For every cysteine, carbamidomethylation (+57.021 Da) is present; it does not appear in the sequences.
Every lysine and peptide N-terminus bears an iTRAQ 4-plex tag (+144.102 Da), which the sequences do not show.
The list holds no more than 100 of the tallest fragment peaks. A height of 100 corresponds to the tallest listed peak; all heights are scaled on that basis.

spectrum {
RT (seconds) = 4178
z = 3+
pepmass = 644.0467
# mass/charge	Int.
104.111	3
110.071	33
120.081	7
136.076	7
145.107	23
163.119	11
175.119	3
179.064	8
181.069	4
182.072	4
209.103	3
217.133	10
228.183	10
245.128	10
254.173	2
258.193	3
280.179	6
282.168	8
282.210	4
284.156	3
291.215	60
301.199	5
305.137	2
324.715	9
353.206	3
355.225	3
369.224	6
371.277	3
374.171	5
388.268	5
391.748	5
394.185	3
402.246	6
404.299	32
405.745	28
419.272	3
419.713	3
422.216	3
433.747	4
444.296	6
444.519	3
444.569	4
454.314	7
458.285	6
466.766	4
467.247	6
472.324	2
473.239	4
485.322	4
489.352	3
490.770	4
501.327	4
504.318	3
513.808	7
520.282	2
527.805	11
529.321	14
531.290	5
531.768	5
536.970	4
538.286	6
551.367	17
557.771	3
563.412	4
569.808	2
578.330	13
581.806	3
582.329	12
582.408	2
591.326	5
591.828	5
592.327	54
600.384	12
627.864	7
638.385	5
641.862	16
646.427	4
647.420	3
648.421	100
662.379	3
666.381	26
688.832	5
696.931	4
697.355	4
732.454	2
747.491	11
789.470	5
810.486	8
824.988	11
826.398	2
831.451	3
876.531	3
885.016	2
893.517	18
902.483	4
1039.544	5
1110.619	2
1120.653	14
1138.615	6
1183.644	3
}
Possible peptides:
  HANAKPFEVPFLK, probability 99%
Calculated monoisotopic mass: 1929.1202 Da
Annotated peaks:
110.071	imm(H)
120.081	imm(F)
217.133	int(PF-CO)
245.128	int(PF)
254.173	a1
282.168	b1
291.215	y1
324.715	y4²⁺
353.206	b2
374.171	int(PFE)
404.299	y2
405.745	b5²⁺
458.285	int(NAK)
467.247	b3
473.239	int(PFEV)
527.805	b7²⁺
529.321	int(ANAK)
538.286	b4
551.367	y3
592.327	b8²⁺
641.862	b9²⁺
648.421	y4
696.931	y9²⁺
732.454	y10²⁺
747.491	y5
789.470	y11²⁺
810.486	b5
824.988	y12²⁺
876.531	y6
1120.653	y8
1183.644	b8

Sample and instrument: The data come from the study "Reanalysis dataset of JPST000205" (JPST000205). Sample species: Homo sapiens. Sample details: strain: HCT116; material: cells; health: colorectal cancer; itraq mix: metastatic clone (116, 117) vs non-metastatic parent clone (114, 115). enzyme=trypsin. The peptides were measured on LTQ Orbitrap Velos.